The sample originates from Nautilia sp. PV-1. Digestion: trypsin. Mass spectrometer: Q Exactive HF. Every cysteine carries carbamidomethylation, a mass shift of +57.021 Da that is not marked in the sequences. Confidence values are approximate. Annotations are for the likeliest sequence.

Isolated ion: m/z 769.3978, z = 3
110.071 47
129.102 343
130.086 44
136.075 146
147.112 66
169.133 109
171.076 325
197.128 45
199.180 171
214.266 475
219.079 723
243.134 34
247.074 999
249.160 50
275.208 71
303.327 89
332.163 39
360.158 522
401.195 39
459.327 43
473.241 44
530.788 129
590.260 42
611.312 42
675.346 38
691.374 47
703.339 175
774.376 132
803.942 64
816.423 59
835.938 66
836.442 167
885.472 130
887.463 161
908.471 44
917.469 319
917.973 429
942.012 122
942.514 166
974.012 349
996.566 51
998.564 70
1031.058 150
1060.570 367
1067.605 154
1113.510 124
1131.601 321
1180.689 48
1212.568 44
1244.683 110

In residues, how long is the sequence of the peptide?
Its length is 20 residues.

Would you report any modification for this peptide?
Yes. What should be reported: oxidation on M14.

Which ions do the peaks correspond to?
147.112 y_1 +K, 275.208 y_2 +K, 459.327 y_4 +AL, 1060.570 y_9, 530.788 y_9^2+, 1131.601 y_10 +A, 1244.683 y_11 +L, 691.374 y_12^2+ +H, 835.938 y_15^2+ +STT, 917.469 y_16^2+ +Y, 974.012 y_17^2+ +I, 247.074 b_2 +DM, 360.158 b_3 +I, 473.241 b_4 +I, 129.102 y_1-H2O, 130.086 y_1-NH3, 996.566 y_9-CH4SO, 1067.605 y_10-CH4SO, 1180.689 y_11-CH4SO, 803.942 y_15-CH4SO^2+, 885.472 y_16-CH4SO^2+, 908.471 y_16-H2O^2+, 942.012 y_17-CH4SO^2+, 219.079 a_2, 332.163 a_3, 243.134 internal LE, 110.071 immonium H, 136.075 immonium Y, 917.973 y_16^2+ 13C, 942.514 y_17-CH4SO^2+ 13C

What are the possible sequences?
DMIIYSTTHLAPDM[Oxidation]LEALKK
How sure: 0.99

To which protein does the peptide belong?
Fumarate hydratase, alpha subunit (NAMH_1233, B9L5I8, Nautilia profundicola), residues 15 to 34.